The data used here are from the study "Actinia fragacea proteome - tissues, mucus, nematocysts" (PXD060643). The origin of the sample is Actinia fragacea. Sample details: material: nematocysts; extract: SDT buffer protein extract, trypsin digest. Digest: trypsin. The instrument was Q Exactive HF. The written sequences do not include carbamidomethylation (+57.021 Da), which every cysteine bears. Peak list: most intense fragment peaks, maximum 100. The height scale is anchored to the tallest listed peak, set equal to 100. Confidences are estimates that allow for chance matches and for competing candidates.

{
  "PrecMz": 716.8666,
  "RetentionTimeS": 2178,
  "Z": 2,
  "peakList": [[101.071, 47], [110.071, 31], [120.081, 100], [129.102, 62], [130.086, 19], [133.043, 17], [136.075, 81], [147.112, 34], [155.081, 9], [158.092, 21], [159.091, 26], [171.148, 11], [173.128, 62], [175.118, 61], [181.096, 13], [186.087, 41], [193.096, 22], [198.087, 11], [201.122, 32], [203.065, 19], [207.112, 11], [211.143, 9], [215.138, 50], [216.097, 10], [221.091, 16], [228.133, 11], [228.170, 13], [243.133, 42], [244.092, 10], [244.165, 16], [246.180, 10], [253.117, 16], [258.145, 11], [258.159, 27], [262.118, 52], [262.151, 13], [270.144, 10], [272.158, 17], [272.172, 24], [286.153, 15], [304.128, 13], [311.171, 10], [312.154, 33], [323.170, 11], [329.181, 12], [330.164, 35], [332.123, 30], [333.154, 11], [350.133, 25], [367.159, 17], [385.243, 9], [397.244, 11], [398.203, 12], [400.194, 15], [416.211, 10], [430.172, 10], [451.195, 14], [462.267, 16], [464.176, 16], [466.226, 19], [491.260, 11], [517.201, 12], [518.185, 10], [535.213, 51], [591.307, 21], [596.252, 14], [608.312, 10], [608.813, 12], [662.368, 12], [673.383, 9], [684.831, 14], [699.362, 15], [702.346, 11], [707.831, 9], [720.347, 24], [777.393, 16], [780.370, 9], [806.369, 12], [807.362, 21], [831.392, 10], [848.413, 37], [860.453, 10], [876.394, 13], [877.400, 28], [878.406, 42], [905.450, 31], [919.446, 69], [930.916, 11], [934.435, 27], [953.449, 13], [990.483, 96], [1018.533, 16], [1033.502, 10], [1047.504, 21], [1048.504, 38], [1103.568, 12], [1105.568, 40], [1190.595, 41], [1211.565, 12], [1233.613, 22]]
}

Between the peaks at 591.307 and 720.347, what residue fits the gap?
Measured gap 129.040 versus residue mass 129.043: a match to glutamate (E).

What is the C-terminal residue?
Arginine, i.e. R.

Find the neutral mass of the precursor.
1431.719 Da, i.e. (m/z − 1.00728) × 2.

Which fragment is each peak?
101.071 (imm Q), 158.092 (y_1-NH3), 175.118 (y_1), 215.138 (a_2), 243.133 (b_2), 262.151 (y_2), 272.158 (SIA internal), 312.154 (b_3-H2O), 330.164 (b_3), 462.267 (y_4), 591.307 (y_5), 702.346 (y_6-H2O), 720.347 (y_6), 831.392 (y_7-NH3), 848.413 (y_7), 919.446 (y_8), 953.449 (b_9-H2O), 990.483 (y_9), 1103.568 (y_10), 1190.595 (y_11)

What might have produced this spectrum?
LESIAAQEESISR
Est. probability: 99%